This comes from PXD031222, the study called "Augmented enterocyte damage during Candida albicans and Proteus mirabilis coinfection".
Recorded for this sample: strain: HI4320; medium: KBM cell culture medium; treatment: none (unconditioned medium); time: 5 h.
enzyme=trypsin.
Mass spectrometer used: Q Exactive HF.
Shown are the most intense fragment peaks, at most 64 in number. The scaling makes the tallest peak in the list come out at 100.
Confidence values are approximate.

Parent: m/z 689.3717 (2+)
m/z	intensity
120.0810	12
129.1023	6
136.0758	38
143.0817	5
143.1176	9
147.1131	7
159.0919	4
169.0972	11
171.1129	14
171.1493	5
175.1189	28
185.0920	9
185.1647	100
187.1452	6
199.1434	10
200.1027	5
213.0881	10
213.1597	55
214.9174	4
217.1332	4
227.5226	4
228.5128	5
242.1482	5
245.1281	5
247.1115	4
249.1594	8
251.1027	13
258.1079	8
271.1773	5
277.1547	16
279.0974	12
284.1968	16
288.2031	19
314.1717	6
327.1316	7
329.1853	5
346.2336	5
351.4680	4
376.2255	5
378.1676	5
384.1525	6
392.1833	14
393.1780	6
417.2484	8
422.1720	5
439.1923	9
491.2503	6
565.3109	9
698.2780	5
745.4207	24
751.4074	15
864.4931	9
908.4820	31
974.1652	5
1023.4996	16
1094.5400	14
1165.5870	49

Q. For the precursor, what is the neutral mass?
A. Mass (neutral) 1376.729 Da, computed as (m/z − 1.00728) × 2.

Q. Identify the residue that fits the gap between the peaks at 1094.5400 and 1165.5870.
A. The residue mass of alanine (A) is 71.0371, which matches the gap of 71.0470.

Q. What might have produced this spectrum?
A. IVAADYSQIELR, probability 0.99

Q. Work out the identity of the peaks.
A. 175.1189 -> y1; 288.2031 -> y2; 417.2484 -> y3; 745.4207 -> y6; 908.4820 -> y7; 1094.5400 -> y9; 1165.5870 -> y10; 213.1597 -> b2; 284.1968 -> b3; 271.1773 -> y2-NH3; 185.1647 -> a2; 143.0817 -> int. AA; 143.1176 -> int. VA-CO; 171.1129 -> int. VA; 242.1482 -> int. QI; 251.1027 -> int. YS; 258.1079 -> int. AAD; 279.0974 -> int. DY; 136.0758 -> imm Y

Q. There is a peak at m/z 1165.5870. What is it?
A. m/z 1165.5870 = y10; the last 10 residues (AADYSQIELR), charge 1+.